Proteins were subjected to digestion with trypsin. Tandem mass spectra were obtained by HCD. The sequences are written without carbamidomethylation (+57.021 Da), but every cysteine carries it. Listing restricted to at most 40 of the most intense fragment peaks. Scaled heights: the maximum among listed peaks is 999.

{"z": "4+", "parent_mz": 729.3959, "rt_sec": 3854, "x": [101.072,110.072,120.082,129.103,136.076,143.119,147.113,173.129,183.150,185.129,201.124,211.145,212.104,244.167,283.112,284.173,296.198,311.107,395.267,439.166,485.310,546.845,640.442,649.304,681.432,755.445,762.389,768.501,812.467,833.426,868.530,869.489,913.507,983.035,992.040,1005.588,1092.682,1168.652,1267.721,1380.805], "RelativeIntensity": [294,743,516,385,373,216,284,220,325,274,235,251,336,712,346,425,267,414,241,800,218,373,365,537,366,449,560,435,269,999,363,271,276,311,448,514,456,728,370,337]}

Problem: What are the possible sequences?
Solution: M(ox)YQPLLAVGTSNGSVLVYHLTSGLLHK [almost certain]

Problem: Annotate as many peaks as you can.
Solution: 101.072 -> Q immonium | 110.072 -> H immonium | 129.103 -> y1-H2O | 136.076 -> Y immonium | 147.113 -> y1 | 183.150 -> internal PL-CO | 185.129 -> internal LA | 211.145 -> internal PL | 283.112 -> a2 | 284.173 -> y2 | 311.107 -> b2 | 395.267 -> internal PLLA | 439.166 -> b3 | 649.304 -> b5 | 755.445 -> y7 | 762.389 -> b6 | 812.467 -> y15++ | 833.426 -> b7 | 868.530 -> y8 | 869.489 -> y16++ | 983.035 -> y19-H2O++ | 992.040 -> y19++ | 1005.588 -> y9 | 1168.652 -> y10 | 1267.721 -> y11 | 1380.805 -> y12